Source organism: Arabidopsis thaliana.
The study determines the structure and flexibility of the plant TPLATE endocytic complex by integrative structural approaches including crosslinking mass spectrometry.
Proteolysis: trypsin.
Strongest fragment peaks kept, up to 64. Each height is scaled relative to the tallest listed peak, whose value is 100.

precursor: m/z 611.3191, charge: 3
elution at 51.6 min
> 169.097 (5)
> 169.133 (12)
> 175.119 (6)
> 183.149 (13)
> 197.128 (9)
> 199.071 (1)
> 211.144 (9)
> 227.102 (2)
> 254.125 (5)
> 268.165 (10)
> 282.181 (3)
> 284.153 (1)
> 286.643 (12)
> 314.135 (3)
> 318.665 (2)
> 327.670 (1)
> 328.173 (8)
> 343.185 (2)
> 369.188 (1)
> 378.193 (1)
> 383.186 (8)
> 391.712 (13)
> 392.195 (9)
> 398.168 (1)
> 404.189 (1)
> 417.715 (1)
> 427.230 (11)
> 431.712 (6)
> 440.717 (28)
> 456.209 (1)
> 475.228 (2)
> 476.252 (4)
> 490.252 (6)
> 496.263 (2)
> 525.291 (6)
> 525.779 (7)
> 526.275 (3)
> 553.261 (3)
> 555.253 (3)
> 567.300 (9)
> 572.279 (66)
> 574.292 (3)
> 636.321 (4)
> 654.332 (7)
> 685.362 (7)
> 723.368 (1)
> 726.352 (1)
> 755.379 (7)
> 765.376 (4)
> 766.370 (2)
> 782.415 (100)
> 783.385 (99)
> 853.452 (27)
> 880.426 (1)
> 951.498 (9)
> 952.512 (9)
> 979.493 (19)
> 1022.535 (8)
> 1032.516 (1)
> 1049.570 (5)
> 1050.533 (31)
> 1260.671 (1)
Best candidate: [+57.0215]-NRPAASEPVAPLPANDR
Reliability: 65%
Observed mass: 1830.935 Da
Identified fragments:
int PA	169.097
int PV-CO	169.133
y1	175.119
int PL-CO	183.149
int PV	197.128
int PL	211.144
int EP	227.102
int PVA	268.165
int APL	282.181
b5^2	284.153
y5^2	286.643
int SEP	314.135
b6-H2O^2	318.665
b6^2	327.670
b2	328.173
y6^2	343.185
b7-H2O^2	383.186
y7^2	391.712
b7^2	392.195
int PAND	398.168
y3	404.189
y8^2	427.230
b8-H2O^2	431.712
b8^2	440.717
int PAASE	456.209
y4	475.228
b9^2	490.252
b4	496.263
y10^2	525.291
int PAASEP	553.261
y5-NH3	555.253
b5	567.300
y5	572.279
b11^2	574.292
b6-H2O	636.321
b6	654.332
y6	685.362
y7	782.415
y8	853.452
b8	880.426
a9	951.498
b9	979.493
a10	1022.535
b10-H2O	1032.516
y10	1049.570
b10	1050.533
b12	1260.671